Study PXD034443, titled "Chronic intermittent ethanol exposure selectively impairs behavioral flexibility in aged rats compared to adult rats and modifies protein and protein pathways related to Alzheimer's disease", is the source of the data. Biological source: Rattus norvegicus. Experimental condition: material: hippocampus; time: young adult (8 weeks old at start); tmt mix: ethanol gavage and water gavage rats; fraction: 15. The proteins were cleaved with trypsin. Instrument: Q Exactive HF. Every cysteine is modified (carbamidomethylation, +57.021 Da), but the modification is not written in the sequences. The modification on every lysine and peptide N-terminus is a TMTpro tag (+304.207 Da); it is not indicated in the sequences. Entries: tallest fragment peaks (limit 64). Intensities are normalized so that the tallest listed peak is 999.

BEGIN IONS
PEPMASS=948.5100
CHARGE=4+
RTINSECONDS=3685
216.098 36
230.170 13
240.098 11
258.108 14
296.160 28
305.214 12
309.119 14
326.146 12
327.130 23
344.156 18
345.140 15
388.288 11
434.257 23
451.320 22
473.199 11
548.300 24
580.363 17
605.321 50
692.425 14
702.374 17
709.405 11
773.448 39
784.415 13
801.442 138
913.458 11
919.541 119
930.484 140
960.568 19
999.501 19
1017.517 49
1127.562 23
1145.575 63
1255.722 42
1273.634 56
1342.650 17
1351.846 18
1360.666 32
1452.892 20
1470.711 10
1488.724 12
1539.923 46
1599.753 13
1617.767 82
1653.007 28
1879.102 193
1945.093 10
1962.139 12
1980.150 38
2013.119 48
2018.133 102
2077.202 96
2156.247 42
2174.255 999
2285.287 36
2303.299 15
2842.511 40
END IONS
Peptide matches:
* ENGPVESQQSQEPPTPELSTKPLEEK: 99%
Mods: only the fixed ones; Monoisotopic mass: 3790.0094 Da; Share of listed intensity explained: 90%; Bond coverage: 23 of 25; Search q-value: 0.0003; Measured neutral mass: 3790.011 Da; Order taken from the database: P16-E17, P22-L23
Assigned peaks: internal-SQ 216.098; internal-QE-H2O 240.098; internal-QE 258.108; internal-PPT 296.160; intact tag 305.214; internal-SQQ-H2O 326.146; internal-ESQ-H2O 327.130; internal-SQQ 344.156; internal-ESQ 345.140; b1 434.257; y1 451.320; internal-ESQQ 473.199; b2 548.300; y2 580.363; b3 605.321; b4 702.374; y3 709.405; a5 773.448; b5-NH3 784.415; b5 801.442; b6-NH3 913.458; y5 919.541; b6 930.484; internal-PELSTK 960.568; b7-H2O 999.501; b7 1017.517; b8-H2O 1127.562; b8 1145.575; b9 1273.634; b10-H2O 1342.650; y6 1351.846; b10 1360.666; y7 1452.892; b11-H2O 1470.711; b11 1488.724; y8 1539.923; b12-H2O 1599.753; b12 1617.767; y9 1653.007; y11 1879.102; y12-H2O 1962.139; y12 1980.150; y13 2077.202; y14-H2O 2156.247; y14 2174.255; y15-H2O 2285.287; y15 2303.299